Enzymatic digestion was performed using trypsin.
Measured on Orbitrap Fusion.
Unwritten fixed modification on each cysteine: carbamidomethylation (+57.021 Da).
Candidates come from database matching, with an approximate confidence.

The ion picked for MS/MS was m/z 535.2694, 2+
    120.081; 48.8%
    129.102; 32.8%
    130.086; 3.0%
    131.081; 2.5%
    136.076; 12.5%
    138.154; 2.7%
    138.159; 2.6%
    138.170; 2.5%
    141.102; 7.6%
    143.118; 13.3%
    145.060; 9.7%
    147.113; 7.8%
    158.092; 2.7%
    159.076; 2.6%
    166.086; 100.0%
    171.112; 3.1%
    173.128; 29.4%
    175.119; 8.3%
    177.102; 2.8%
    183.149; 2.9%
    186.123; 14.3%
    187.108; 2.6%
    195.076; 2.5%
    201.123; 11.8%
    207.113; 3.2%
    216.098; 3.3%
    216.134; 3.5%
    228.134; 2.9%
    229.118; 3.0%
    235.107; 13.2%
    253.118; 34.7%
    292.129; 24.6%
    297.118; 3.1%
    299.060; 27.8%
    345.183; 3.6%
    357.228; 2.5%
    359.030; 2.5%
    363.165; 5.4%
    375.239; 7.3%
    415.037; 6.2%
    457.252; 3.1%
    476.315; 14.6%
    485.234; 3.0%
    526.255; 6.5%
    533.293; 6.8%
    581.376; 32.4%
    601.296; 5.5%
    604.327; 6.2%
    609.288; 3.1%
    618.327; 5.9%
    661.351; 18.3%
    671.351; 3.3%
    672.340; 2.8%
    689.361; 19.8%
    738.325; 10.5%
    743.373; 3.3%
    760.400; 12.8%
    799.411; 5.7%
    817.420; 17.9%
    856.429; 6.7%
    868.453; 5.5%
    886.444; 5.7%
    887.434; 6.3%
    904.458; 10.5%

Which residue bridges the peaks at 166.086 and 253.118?
The interval measures 87.032 and matches serine (S), residue mass 87.032.

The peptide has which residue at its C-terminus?
Phenylalanine, i.e. F.

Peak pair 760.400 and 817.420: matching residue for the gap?
With a residue mass of 57.021, glycine (G) matches the gap of 57.020.

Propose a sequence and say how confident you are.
{"KFVENAAGSF": "near certain"}

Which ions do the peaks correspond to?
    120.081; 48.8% imm. F
    129.102; 32.8% ?
    130.086; 3.0% ?
    131.081; 2.5% ?
    136.076; 12.5% ?
    138.154; 2.7% ?
    138.159; 2.6% ?
    138.170; 2.5% ?
    141.102; 7.6% ?
    143.118; 13.3% ?
    145.060; 9.7% internal GS
    147.113; 7.8% ?
    158.092; 2.7% ?
    159.076; 2.6% ?
    166.086; 100.0% y1+
    171.112; 3.1% ?
    173.128; 29.4% ?
    175.119; 8.3% ?
    177.102; 2.8% ?
    183.149; 2.9% ?
    186.123; 14.3% ?
    187.108; 2.6% ?
    195.076; 2.5% ?
    201.123; 11.8% internal VE-CO
    207.113; 3.2% ?
    216.098; 3.3% internal AGS
    216.134; 3.5% ?
    228.134; 2.9% ?
    229.118; 3.0% internal VE
    235.107; 13.2% y2-H2O+
    253.118; 34.7% y2+
    292.129; 24.6% y3-H2O+
    297.118; 3.1% ?
    299.060; 27.8% ?
    345.183; 3.6% b6++
    357.228; 2.5% b3-H2O+
    359.030; 2.5% ?
    363.165; 5.4% y4-H2O+
    375.239; 7.3% b3+
    415.037; 6.2% ?
    457.252; 3.1% ?
    476.315; 14.6% ?
    485.234; 3.0% ?
    526.255; 6.5% ?
    533.293; 6.8% ?
    581.376; 32.4% ?
    601.296; 5.5% b5-NH3+
    604.327; 6.2% ?
    609.288; 3.1% ?
    618.327; 5.9% b5+
    661.351; 18.3% ?
    671.351; 3.3% b6-H2O+
    672.340; 2.8% b6-NH3+
    689.361; 19.8% b6+
    738.325; 10.5% ?
    743.373; 3.3% b7-NH3+
    760.400; 12.8% b7+
    799.411; 5.7% b8-H2O+
    817.420; 17.9% b8+
    856.429; 6.7% ?
    868.453; 5.5% ?
    886.444; 5.7% b9-H2O+
    887.434; 6.3% b9-NH3+
    904.458; 10.5% b9+